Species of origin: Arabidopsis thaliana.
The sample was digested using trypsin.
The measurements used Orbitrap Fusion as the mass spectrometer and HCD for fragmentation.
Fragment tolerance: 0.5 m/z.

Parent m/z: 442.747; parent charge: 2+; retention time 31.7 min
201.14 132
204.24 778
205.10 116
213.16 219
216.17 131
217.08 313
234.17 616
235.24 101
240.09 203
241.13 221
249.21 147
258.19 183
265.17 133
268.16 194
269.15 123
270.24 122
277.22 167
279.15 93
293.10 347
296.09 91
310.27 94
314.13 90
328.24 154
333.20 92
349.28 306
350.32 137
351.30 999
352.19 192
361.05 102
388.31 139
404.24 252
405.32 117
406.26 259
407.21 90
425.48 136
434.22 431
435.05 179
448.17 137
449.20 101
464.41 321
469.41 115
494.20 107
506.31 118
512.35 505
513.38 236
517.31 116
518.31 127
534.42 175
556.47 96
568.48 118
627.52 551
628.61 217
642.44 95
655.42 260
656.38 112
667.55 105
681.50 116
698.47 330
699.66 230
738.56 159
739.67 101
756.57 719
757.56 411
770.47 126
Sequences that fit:
- KEYLFGK (0.98)
Modifications: none
Cleavages seen: 6 of 6
Stretches of unproven order: none
Interpreted peaks: 351.30 is y3, 204.24 is y2, 756.57 is y6, 627.52 is y5, 434.22 is precursor-H2O^2, 757.56 is y6 isotope, 464.41 is y4, 404.24 is b3-NH3, 241.13 is b2-NH3, 628.61 is y5 isotope, 352.19 is y3 isotope, 258.19 is b2, 534.42 is b4, 738.56 is b6, 681.50 is b5